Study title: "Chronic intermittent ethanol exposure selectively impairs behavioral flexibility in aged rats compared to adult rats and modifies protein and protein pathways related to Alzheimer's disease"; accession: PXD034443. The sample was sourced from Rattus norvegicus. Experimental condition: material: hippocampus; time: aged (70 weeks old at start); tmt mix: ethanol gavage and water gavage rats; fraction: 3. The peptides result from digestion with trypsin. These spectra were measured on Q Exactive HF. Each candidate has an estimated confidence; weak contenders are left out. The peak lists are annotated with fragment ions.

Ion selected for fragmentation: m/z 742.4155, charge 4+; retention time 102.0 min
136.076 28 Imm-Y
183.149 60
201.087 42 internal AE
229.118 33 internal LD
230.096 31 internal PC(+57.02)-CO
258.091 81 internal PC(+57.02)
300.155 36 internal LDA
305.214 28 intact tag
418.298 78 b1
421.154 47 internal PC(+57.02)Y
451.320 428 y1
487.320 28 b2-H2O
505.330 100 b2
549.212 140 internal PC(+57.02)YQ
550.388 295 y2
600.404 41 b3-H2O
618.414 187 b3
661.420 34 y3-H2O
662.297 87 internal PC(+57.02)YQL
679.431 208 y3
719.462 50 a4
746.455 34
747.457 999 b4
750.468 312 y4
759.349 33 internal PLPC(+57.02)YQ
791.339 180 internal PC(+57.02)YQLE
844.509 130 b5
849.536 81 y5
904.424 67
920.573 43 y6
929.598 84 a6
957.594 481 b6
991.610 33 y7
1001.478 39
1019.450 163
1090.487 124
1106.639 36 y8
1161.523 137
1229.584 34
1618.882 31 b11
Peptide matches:
1. (+304.21)-LSLEPLPC(+57.02)YQLELDAAVAEVK(+304.21) (99%)
Mods: a TMTpro tag on the N-terminus, carbamidomethylation on C8 and a TMTpro tag on K21; Elemental formula: C122[13C]14H222N26[15N]4O40S; Monoisotopic mass: 2965.6331 Da; Intensity explained: 87%; Bond coverage: 15 of 20; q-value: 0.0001; Neutral mass: 2965.633 Da; Stretches of unproven order: P7-L11, E12-L13